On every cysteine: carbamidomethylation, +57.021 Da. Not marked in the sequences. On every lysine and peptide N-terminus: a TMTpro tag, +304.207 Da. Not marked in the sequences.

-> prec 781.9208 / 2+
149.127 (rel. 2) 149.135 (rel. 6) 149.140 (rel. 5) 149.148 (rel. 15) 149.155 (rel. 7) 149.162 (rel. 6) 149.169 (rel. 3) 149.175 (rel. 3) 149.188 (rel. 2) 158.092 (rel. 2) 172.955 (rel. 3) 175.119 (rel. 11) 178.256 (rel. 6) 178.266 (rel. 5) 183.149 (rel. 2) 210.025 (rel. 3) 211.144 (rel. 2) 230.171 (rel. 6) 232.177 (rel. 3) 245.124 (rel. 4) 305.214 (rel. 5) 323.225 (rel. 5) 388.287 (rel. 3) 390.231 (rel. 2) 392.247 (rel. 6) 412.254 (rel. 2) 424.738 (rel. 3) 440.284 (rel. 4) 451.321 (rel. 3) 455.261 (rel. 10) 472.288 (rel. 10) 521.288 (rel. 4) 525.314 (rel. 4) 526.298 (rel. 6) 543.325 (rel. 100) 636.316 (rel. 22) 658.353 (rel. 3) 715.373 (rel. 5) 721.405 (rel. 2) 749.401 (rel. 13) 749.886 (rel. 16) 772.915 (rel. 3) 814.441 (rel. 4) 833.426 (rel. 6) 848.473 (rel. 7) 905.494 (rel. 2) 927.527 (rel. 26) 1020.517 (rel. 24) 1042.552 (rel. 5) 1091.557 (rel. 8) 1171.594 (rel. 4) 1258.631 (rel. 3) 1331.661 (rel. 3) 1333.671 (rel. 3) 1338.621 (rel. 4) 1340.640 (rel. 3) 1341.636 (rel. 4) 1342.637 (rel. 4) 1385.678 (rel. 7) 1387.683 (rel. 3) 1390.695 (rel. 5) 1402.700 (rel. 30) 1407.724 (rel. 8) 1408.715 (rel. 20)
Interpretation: SEDIVGDAPLSR (confidence 0.99)
Modifications: only the fixed ones
Molecular formula: C60[13C]7H112N16[15N]2O24
Calculated mass: 1561.8272 Da
Bonds covered: 9 of 11
From protein: Isoform 3 of Titin (Ttn, A2ASS6-3)
Location: 3693-3704
Observed mass: 1561.827 Da
Interpreted peaks:
- y5, 543.325
- y9, 927.527
- b7, 1020.517
- b3, 636.316
- b4, 749.401
- y1, 175.119
- y4, 472.288
- y4-NH3, 455.261
- b8, 1091.557
- b5, 848.473
- y5-NH3, 526.298
- b1, 392.247
- y10, 1042.552
- y7, 715.373
- whole tag, 305.214
- y5-H2O, 525.314
- y2-NH3, 245.124
- y8, 814.441
- b2, 521.288
- y11, 1171.594
- precursor-H2O++, 772.915
- y6, 658.353
- b6, 905.494
- int(PL-CO), 183.149
- a4, 721.405
- int(PL), 211.144
- y1-NH3, 158.092

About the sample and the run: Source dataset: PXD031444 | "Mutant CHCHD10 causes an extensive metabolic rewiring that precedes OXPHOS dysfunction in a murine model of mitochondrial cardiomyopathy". Organism of origin: Mus musculus. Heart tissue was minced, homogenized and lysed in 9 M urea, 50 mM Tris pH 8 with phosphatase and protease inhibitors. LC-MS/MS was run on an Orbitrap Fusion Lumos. Enzymatic digestion was performed using trypsin. Run on Orbitrap Fusion Lumos, fragmented with HCD.